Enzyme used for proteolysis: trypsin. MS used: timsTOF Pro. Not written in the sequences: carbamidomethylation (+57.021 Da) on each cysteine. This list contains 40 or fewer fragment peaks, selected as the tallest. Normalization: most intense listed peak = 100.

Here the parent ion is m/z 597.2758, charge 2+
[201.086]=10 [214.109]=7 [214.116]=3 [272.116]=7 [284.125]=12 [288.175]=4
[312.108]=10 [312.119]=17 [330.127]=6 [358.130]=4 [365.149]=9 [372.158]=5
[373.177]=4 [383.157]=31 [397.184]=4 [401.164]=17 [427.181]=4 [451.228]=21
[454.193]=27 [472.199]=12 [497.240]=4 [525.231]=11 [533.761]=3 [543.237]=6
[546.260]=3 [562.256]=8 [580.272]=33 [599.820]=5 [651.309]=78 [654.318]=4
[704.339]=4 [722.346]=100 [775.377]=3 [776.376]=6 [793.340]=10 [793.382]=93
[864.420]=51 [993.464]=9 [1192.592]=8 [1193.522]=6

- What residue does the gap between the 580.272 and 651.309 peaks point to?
  The spacing of 71.037 matches alanine (A), whose residue mass is 71.037.

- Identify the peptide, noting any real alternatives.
  EAEAAAAEFER
Conf.: 99%

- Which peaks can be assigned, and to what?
  y3	451.228
y4	580.272
y5	651.309
y6	722.346
y7	793.382
y8	864.420
y9	993.464
y9^2+	497.240
b2	201.086
b3	330.127
b4	401.164
b5	472.199
b6	543.237
y4-H2O	562.256
y6-H2O	704.339
y7-H2O	775.377
b3-H2O	312.119
b4-H2O	383.157
b5-H2O	454.193
b6-H2O	525.231
int(AAA)	214.116

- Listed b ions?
  b2, b3, b4, b5 and b6.